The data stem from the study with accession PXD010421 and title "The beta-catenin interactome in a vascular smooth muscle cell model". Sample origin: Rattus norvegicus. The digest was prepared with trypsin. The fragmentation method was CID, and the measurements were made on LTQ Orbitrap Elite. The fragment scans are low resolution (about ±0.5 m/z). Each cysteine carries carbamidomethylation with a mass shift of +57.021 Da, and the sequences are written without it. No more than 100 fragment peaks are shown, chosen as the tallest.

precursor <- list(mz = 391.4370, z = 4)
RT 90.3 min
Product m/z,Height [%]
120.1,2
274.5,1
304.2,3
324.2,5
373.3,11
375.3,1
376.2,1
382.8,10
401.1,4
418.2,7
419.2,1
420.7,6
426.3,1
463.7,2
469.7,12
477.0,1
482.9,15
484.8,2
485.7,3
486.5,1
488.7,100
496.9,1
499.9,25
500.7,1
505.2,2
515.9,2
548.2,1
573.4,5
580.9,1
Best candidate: not identified